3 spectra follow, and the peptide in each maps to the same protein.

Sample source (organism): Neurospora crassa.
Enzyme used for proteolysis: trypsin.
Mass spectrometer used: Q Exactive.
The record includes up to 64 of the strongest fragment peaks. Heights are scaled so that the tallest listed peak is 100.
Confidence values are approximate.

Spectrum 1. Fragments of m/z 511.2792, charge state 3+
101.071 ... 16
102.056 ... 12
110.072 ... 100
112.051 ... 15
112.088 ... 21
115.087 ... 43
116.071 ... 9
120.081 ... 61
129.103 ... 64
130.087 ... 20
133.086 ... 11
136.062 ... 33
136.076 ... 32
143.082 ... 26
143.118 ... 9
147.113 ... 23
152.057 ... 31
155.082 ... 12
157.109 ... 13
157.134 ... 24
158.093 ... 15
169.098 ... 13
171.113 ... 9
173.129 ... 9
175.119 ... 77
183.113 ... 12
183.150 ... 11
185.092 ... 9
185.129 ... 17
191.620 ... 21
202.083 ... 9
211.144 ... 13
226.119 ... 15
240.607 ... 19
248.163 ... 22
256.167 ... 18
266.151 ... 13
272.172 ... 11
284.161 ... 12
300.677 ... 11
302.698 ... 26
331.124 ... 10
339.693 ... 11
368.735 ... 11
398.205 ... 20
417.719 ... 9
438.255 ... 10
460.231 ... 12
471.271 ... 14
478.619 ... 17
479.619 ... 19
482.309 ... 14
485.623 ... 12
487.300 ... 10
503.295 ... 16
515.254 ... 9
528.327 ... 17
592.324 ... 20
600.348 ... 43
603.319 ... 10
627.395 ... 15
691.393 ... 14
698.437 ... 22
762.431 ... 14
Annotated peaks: [(175.119, "y1"), (115.087, "a2"), (143.082, "b2"), (112.088, "imm R-NH3"), (592.324, "y5"), (256.167, "b3"), (528.327, "y5-CH4SO"), (627.395, "y6-CH4SO"), (158.093, "y1-NH3"), (762.431, "y7"), (691.393, "y6"), (157.109, "y1-H2O"), (102.056, "imm E"), (603.319, "y12++")]
Best hit: AALASGGELAVAKM[Oxidation]AR
Estimated probability: 99%

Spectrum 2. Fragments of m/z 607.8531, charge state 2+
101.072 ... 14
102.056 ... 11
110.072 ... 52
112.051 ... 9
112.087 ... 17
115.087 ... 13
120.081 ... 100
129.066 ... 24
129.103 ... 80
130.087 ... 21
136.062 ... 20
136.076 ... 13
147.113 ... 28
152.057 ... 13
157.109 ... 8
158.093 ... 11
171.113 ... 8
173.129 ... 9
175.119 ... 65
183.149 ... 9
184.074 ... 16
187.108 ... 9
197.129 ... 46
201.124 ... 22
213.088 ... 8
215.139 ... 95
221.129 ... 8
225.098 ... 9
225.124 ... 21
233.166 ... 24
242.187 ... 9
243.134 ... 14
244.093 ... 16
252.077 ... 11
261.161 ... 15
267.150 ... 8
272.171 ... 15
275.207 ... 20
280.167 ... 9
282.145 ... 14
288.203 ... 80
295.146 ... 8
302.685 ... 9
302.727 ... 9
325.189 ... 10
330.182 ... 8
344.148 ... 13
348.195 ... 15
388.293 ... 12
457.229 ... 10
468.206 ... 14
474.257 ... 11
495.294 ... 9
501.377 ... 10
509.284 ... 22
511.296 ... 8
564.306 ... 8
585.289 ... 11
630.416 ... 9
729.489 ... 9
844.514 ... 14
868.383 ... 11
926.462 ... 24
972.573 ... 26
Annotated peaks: [(215.139, "a2"), (129.103, "y1-H2O"), (147.113, "y1"), (972.573, "y9"), (130.087, "y1-NH3"), (225.124, "b2-H2O"), (275.207, "y2"), (244.093, "internal GAD"), (844.514, "y7"), (282.145, "b3-H2O"), (468.206, "b5-H2O"), (243.134, "b2"), (344.148, "internal DVE"), (388.293, "y3"), (585.289, "b6"), (102.056, "a1"), (457.229, "internal DVEL"), (501.377, "y4"), (729.489, "y6"), (630.416, "y5")]
Best hit: EIGADVELLKK
Estimated probability: 99%

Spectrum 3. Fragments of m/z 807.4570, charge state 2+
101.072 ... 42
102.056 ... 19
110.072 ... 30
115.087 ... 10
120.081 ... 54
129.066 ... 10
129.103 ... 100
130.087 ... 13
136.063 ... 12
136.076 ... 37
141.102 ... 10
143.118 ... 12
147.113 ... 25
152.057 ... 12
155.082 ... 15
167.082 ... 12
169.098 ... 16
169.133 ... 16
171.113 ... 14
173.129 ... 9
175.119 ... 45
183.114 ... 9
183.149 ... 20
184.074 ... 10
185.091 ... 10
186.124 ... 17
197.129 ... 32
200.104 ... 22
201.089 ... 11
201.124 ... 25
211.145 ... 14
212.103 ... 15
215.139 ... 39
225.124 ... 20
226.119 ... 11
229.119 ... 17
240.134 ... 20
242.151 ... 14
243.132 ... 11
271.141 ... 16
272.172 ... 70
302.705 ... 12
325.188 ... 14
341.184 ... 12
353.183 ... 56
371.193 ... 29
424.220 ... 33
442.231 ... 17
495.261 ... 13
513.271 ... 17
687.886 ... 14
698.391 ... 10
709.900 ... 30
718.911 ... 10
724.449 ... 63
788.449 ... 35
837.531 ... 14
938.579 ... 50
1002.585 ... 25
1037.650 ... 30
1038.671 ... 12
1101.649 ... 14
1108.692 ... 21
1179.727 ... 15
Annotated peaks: [(724.449, "y7-CH4SO"), (353.183, "b3-H2O"), (938.579, "y9-CH4SO"), (175.119, "y1"), (101.072, "imm Q"), (215.139, "a2"), (788.449, "y7"), (424.220, "b4-H2O"), (1037.650, "y10-CH4SO"), (371.193, "b3"), (1002.585, "y9"), (1108.692, "y11-CH4SO"), (225.124, "b2-H2O"), (102.056, "a1"), (513.271, "b5"), (442.231, "b4"), (271.141, "internal QAA"), (1179.727, "y12-CH4SO"), (242.151, "internal AAV"), (837.531, "y8-CH4SO"), (1101.649, "y10"), (495.261, "b5-H2O"), (243.132, "b2")]
Best hit: EIQAAVTIPVM[Oxidation]AKAR
Estimated probability: 99%

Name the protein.
Probable pyridoxal 5'-phosphate synthase subunit pdx-1 (pdx-1, Q9C1K6).

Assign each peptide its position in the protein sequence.
EIQAAVTIPVMAKAR (75-89), AALASGGELAVAKMAR (182-197), EIGADVELLKK (198-208).

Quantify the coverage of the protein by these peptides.
The coverage comes to 42 of 308 residues, or 14%.